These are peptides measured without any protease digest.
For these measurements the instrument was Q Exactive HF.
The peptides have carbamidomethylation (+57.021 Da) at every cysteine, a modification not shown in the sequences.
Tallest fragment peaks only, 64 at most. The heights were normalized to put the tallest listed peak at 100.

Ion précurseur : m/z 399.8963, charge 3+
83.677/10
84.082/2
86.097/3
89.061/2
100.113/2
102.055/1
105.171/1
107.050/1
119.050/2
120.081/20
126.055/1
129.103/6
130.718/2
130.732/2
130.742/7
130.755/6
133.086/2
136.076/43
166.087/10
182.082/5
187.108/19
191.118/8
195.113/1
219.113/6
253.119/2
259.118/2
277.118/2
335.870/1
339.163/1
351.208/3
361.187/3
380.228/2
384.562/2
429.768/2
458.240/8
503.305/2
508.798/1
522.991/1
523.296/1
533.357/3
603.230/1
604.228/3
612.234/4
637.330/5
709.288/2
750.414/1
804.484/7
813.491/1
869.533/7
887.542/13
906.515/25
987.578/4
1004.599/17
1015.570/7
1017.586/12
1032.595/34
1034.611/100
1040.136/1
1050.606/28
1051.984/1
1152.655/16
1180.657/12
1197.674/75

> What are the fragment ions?
- y1+, 166.087
- y5+, 637.330
- y6+, 750.414
- y7+, 906.515
- y8+, 1034.611
- b6+, 804.484
- b8+, 1032.595
- y2-H2O+, 277.118
- y8-NH3+, 1017.586
- b8-NH3+, 1015.570
- a8+, 1004.599
- precursor+, 1197.674
- imm K-NH3, 84.082
- imm L/I, 86.097
- imm E, 102.055
- imm F, 120.081
- imm Y, 136.076

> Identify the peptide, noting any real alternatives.
YKRISRVEF (99%)